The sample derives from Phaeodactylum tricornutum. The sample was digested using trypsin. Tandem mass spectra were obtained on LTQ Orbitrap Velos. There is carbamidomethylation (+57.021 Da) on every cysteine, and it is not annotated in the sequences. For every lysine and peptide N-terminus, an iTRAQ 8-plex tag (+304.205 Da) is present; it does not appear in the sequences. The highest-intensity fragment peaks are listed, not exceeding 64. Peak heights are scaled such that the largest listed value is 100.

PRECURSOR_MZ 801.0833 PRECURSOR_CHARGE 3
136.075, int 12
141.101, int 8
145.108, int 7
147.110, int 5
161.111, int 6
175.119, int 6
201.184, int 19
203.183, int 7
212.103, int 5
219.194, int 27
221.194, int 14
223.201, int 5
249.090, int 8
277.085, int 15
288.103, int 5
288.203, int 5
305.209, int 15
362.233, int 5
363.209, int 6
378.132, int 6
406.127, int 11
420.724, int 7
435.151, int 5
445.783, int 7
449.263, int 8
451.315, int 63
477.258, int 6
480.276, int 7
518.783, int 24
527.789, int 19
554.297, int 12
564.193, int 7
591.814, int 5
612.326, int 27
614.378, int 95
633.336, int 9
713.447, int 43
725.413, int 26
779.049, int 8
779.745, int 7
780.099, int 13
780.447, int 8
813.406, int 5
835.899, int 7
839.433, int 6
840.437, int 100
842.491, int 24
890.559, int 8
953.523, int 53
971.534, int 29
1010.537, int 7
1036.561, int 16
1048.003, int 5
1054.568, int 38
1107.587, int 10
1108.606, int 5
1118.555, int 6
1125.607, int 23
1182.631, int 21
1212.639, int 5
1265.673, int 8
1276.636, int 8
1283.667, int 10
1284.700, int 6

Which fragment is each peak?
{"y1 +K": 451.315, "y2 +Y": 614.378, "y3 +V": 713.447, "y4 +E": 842.491, "y5 +E": 971.534, "y6 +M(+15.99)": 1118.555, "y8 +GT": 1276.636, "b1 +G": 362.233, "b2 +S": 449.263, "b3 +Y": 612.326, "b4 +L": 725.413, "b5 +N(+0.98)": 840.437, "b6 +I": 953.523, "b7 +T": 1054.568, "b8 +A": 1125.607, "b9 +G": 1182.631, "b10 +T": 1283.667, "y5-H2O 2+": 477.258, "y8-CH4SO": 1212.639, "b7-H2O": 1036.561, "b8-H2O": 1107.587, "b10-H2O": 1265.673, "prec-CH4SO 3+": 779.745, "internal-TM(+15.99)": 249.090, "internal-M(+15.99)E": 277.085, "internal-TM(+15.99)E": 378.132, "internal-M(+15.99)EE": 406.127, "internal-GTM(+15.99)E": 435.151, "imm(Y)": 136.075, "intact tag": 305.209}

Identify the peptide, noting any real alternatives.
GSYLN(+0.98)ITAGTM(+15.99)EEVYK (confident, 99%)

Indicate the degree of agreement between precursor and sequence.
The theoretical value, m/z 801.0854, yields a relative error of -2.6 ppm.